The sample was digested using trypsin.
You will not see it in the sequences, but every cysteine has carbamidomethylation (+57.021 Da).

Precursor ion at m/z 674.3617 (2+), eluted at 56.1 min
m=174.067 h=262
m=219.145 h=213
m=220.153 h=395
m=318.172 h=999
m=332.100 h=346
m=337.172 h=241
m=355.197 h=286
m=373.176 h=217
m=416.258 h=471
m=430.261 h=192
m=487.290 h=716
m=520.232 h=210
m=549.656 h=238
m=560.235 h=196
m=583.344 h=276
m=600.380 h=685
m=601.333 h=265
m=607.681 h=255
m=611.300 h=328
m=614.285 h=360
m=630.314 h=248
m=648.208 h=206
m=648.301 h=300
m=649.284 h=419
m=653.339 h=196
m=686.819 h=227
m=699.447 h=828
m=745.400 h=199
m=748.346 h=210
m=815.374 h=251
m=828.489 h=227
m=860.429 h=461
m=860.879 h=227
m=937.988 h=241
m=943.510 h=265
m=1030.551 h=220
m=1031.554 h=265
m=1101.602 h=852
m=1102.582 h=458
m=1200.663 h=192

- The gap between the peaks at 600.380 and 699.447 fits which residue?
  The match is valine (V): gap 99.067, residue mass 99.068.

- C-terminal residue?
  That is arginine (R).

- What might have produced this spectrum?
    FVASDEVLAQLR (prob. 99%)

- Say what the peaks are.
  a2	219.145
y3	416.258
y4	487.290
b5	520.232
y5-NH3	583.344
y5	600.380
b6	649.284
y6	699.447
b7	748.346
y7	828.489
y8	943.510
y9	1030.551
y9 isotope	1031.554
y10	1101.602
y11	1200.663

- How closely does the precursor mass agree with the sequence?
  The calculated m/z is 674.3670, so the error is -7.8 ppm.

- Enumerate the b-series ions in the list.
  b5, b6 and b7.

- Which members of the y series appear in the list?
  y3, y4, y5, y6, y7, y8, y9, y10 and y11.